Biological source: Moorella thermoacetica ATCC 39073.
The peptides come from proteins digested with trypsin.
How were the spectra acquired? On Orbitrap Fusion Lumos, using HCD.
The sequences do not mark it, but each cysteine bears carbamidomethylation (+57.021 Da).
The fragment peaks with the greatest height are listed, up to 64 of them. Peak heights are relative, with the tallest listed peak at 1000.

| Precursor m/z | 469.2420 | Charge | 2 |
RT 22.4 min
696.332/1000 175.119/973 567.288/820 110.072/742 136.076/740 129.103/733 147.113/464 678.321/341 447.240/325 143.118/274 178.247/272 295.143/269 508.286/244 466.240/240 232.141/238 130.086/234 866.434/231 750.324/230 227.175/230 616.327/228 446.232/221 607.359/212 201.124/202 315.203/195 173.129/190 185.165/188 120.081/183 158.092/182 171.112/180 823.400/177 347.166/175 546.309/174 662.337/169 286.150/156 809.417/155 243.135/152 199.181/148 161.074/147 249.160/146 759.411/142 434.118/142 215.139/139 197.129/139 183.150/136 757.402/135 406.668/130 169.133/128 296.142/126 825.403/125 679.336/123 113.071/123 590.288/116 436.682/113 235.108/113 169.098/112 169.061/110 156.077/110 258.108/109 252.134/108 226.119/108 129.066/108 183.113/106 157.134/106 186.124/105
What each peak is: y1 = 175.119; y3 = 466.240; y4 = 567.288; y5 = 696.332; y6 = 809.417; y7 = 866.434; b2 = 129.066; y1-NH3 = 158.092; y2-NH3 = 286.150; y5-H2O = 678.321; immonium Y = 136.076
Leading candidate: AGLETYQR
P(correct): 99%
Chemical formula: C40H64N12O14
Theoretical neutral mass: 936.4665 Da
Mass error: +3.1 ppm
Explained intensity: 33%
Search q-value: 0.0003
Order taken from the database: Y6-Q7